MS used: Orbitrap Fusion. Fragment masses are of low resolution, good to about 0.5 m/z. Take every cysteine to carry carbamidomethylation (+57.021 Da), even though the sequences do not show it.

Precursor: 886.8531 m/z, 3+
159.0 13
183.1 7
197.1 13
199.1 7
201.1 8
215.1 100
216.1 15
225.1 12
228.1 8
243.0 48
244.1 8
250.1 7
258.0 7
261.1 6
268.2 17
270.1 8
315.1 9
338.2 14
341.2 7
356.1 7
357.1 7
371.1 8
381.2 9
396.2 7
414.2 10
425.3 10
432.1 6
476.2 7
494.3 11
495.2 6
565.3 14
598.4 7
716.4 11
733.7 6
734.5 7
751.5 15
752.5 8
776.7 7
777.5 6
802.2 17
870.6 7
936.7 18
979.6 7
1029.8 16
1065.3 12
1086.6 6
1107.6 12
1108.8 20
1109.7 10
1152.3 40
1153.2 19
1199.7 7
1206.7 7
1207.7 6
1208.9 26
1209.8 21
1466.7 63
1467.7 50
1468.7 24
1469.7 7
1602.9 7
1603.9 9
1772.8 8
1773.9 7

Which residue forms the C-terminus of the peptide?
Lysine (K).

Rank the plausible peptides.
EIISSASVVGLK(+8.01)PYVENIWALLLK(+8.01)
ID confidence: 99%
Competing matches: n/a

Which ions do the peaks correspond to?
268.2 (y2), 381.2 (y3), 494.3 (y4), 565.3 (y5), 751.5 (y6), 1107.6 (y9), 1206.7 (y10), 1466.7 (y12), 1602.9 (y13), 802.2 (y13++), 936.7 (y16++), 1029.8 (y18++), 1065.3 (y19++), 1108.8 (y20++), 1152.3 (y21++), 1208.9 (y22++), 243.0 (b2), 356.1 (b3), 776.7 (b15++), 250.1 (y2-H2O), 1199.7 (y22-H2O++), 225.1 (b2-H2O), 338.2 (b3-H2O), 425.3 (b4-H2O), 215.1 (a2), 159.0 (imm(W)), 752.5 (y6 isotope), 1207.7 (y10 isotope), 1467.7 (y12 isotope), 1603.9 (y13 isotope)

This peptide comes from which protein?
Cullin-associated NEDD8-dissociated protein 1 (CAND1, Q86VP6), residues 915 to 938.

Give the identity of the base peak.
The peak at m/z 215.1 is assigned to a2, which represents the first 2 residues (EI), charge 1+, minus CO.